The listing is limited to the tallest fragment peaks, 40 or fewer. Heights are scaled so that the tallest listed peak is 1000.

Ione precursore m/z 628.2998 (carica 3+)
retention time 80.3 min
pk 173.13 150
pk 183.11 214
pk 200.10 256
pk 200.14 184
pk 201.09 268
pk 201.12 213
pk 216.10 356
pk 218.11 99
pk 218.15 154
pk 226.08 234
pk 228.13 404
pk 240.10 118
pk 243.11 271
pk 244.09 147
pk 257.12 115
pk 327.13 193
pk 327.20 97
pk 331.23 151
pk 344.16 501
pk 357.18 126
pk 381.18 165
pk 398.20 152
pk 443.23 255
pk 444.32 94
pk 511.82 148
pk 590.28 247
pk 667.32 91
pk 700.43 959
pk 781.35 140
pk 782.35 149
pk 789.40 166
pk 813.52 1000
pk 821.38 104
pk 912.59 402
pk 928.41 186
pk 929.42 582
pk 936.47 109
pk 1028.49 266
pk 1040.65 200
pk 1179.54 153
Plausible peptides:
* VTEKETTFNELMNQQA 90%
Mods: none; Molecular formula: C79H127N21O30S; Monoisotopic mass: 1881.8778 Da; Precursor error: -0.1 ppm; Intensity explained: 26%; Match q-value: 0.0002; From protein: Trigger factor (tig, P0A851); Observed mass: 1881.878 Da; Residues the ladder does not order: V1-T2, E3-T7, N9-E10, L11-Q14, Q15-A16
Ions assigned: 173.13: a2; 183.11: b2-H2O; 200.10: y2-H2O; 201.09: y2-NH3; 201.12: b2; 218.11: y2; 357.18: int(NEL); 590.28: b10++; 789.40: b7; 929.42: y8-H2O; 936.47: b8; 1179.54: b10
Probable co-eluting peptide: TNQVLGQALLAK/2 at m/z 628.37, with 216.10: b2; 218.15: y2; 331.23: y3; 344.16: b3; 443.23: b4; 444.32: y4; 700.43: y7; 813.52: y8; 912.59: y9; 1040.65: y10

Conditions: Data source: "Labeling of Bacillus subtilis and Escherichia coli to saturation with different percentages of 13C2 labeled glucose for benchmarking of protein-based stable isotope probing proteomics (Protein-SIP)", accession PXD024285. Species listed for the study: Escherichia coli and Bacillus subtilis subsp. subtilis 6051-HGW. Digestion protease: trypsin. Tandem mass spectra were obtained on Q Exactive Plus by means of HCD fragmentation.